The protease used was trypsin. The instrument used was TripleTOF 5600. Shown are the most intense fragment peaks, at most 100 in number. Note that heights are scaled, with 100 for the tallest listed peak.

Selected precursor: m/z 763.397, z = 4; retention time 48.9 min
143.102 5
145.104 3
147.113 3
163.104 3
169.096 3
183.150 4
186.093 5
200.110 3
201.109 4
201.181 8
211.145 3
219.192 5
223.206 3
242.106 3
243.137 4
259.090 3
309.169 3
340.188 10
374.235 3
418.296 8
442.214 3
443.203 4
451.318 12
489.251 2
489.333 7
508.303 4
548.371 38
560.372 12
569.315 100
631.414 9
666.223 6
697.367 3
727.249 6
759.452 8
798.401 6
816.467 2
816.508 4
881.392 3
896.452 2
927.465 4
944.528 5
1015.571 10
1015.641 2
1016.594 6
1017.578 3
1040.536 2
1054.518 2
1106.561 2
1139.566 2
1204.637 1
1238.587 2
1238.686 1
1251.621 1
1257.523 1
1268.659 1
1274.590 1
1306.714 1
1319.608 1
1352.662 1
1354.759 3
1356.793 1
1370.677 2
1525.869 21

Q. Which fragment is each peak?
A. 451.318 is y1+; 548.371 is y2+; 697.367 is y3+; 798.401 is y4+; 927.465 is y5+; 1040.536 is y6+; 1370.677 is y10+; 418.296 is b1+; 489.333 is b2+; 560.372 is b3+; 631.414 is b4+; 759.452 is b5+; 1015.571 is b8+; 1354.759 is b11+; 1238.587 is y9-NH3+; 1352.662 is y10-H2O+; 340.188 is int. PLE

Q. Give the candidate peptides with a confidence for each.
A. (+304.21)-LAAAQGQAPLEPTQDGSAIETC(+45.99)PK(+304.21), 0.99

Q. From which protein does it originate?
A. Elongation factor-like GTPase 1 (EFL1, Q7Z2Z2), residues 453 to 476.

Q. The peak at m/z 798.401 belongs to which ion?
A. It is y4+ at m/z 798.401: the last 4 residues (TCPK), charge 1+.

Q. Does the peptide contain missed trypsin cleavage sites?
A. Zero missed sites.

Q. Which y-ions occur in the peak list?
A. y1, y2, y3, y4, y5, y6 and y10.